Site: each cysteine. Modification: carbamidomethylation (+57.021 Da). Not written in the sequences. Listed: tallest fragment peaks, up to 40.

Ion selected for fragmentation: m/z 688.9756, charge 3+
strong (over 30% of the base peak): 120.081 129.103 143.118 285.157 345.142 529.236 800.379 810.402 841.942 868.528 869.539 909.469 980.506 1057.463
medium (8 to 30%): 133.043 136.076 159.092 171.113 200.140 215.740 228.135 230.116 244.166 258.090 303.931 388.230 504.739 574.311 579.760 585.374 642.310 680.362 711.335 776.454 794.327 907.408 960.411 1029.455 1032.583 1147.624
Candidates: {"GDKWFCITPCSAGYSTSK": 0.90}
Modifications: only the fixed ones
Precursor error: -1.5 ppm
Share of listed intensity explained: 37%
Bonds covered: 6 of 17
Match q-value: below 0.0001
Protein: Mucin 17, cell surface associated (Muc17, E9PWP7)
Protein positions: 4339-4356
Taxon: Mus musculus
Neutral mass: 2063.905 Da
Order not fixed by the main ion series: G1-C6, S11-A12, G13-K18
Fragment matches: 1057.463 = y10, 529.236 = y10(2+), 129.103 = y1-H2O, 120.081 = F immonium, 800.379 = y8, 642.310 = y6, 504.739 = b8(2+), 136.076 = Y immonium, 960.411 = y9, 133.043 = C(cam) immonium, 907.408 = b7, 794.327 = b6, 579.760 = y11(2+)

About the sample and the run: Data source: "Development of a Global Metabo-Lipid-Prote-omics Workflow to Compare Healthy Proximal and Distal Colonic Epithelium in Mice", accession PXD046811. The analysed material came from Mus musculus. Sample details: genotype: wild type; health: healthy. Peptides were generated by digestion with trypsin. Instrument used: Q Exactive HF-X. Fragmentation used: HCD.